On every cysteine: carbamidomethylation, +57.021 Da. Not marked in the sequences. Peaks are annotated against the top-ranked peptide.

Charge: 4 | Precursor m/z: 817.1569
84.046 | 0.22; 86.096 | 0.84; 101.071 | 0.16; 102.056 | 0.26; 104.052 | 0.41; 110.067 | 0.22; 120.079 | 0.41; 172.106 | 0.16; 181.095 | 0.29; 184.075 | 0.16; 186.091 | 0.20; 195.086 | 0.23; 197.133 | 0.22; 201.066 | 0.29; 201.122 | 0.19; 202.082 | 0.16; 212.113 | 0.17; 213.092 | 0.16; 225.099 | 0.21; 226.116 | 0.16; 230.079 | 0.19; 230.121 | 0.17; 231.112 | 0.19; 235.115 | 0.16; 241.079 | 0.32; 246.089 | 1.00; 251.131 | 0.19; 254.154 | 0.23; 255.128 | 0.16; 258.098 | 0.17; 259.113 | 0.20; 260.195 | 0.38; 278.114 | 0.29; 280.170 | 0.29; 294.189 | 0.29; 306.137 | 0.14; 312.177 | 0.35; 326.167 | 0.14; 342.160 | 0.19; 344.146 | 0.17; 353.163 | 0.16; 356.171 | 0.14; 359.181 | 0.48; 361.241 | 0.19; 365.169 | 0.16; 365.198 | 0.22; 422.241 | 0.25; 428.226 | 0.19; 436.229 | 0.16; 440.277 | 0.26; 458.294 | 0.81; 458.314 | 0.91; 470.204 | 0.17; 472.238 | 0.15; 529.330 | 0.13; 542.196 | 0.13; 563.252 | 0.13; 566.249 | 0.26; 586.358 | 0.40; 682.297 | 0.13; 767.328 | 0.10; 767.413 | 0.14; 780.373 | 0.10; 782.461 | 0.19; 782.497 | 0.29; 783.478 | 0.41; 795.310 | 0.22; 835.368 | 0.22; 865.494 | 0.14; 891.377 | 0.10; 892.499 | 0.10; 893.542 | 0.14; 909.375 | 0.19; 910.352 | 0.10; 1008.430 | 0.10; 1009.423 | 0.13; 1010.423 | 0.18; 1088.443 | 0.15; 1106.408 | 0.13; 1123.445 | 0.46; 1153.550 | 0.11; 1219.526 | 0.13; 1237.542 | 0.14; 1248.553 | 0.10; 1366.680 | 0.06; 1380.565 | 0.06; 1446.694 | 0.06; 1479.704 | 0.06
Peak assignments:
mz,ion
260.20,y2
361.24,y3
458.29,y4
529.33,y5
586.36,y6
246.09,b2
440.28,y4-18
226.12,internal-GAP
422.24,internal-PVGAP
86.10,imm L/I
101.07,imm Q
104.05,imm M
120.08,imm F
Top hit: MNIINGGEHADNNVDIQEFMIQPVGAPTLK, probability 90%
Precursor mass error: +2.4 ppm
Backbone bonds with an ion: 6 of 29
Taxon: Klebsiella pneumoniae
Observed mass: 3264.598 Da

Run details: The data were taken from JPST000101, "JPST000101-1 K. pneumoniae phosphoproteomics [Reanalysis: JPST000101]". Taxon: Klebsiella pneumoniae. Phosphoproteomics of bacteria using a phosphopeptide enrichment protocol designed to identify over 1000 phosphopeptides from a single bacterial sample, used to define serine/threonine phosphorylation motifs. Sample conditions: extract: phosphopeptide enrichment. Peptides were produced with trypsin as the protease. Mass spectrometer used: TripleTOF 5600.